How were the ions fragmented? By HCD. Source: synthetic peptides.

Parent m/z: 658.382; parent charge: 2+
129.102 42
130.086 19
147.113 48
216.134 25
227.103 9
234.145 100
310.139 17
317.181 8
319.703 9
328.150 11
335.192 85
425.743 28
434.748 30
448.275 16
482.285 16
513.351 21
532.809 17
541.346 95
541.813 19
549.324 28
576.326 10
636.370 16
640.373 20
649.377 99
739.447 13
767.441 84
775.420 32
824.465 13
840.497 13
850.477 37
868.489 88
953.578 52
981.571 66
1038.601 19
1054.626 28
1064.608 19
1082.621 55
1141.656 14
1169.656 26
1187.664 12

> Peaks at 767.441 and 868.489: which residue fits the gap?
Gap of 101.048 observed, consistent with residue mass 101.048 for threonine (T).

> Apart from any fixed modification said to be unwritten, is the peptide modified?
No.

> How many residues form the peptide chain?
The peptide is 12 residues long.

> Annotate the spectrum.
y_1 (147.113); y_2 (234.145); y_3 (335.192); y_4 (448.275); y_5 (549.324); y_7 (775.420); b_5 (541.346); b_6(2+) (319.703); b_7 (767.441); b_8 (868.489); b_8(2+) (434.748); b_9 (981.571); b_10 (1082.621); b_10(2+) (541.813); b_11 (1169.656); y_1-18 (129.102); y_1-17 (130.086); y_2-18 (216.134); y_3-18 (317.181); y_11-18 (1141.656); b_8-18 (850.477); b_8-18(2+) (425.743); b_9-18(2+) (482.285); b_10-18 (1064.608); b_10-18(2+) (532.809); b_11-18(2+) (576.326); a_5 (513.351); a_7 (739.447); a_8 (840.497); a_9 (953.578); a_10 (1054.626); prec-18(2+) (649.377); internal-PE (227.103); internal-PET-18 (310.139); internal-PET (328.150)

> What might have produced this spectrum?
RALSLPETLTSK - near certain

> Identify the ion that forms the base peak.
The peak at m/z 234.145 comes from y_2, that is, the last 2 residues (SK), charge 1+.

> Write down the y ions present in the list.
y1, y2, y3, y4, y5 and y7.